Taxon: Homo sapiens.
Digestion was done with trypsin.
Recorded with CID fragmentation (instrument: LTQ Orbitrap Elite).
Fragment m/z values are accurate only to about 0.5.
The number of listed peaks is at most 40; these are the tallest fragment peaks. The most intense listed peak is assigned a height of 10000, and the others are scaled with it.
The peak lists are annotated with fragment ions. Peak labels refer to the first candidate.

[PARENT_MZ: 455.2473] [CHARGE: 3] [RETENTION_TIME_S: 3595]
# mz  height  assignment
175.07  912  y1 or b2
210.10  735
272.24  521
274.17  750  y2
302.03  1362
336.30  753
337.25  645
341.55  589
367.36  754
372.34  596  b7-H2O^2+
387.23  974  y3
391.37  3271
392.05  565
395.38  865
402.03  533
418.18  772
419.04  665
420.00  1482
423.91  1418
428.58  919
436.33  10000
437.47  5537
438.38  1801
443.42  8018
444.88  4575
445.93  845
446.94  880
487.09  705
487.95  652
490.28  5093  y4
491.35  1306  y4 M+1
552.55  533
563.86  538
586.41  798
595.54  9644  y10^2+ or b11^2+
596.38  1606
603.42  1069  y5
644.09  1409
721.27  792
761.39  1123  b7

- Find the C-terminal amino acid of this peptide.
  Arginine (R)

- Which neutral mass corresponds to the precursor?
  The expression (m/z − 1.00728) × 3 evaluates to 1362.720 Da.

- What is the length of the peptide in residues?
  12 amino acid residues.

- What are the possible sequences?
  1. SSSEEKLLCLVR	99%

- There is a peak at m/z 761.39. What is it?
  The annotation at m/z 761.39 is b7, which stands for the first 7 residues (SSSEEKL), charge 1+.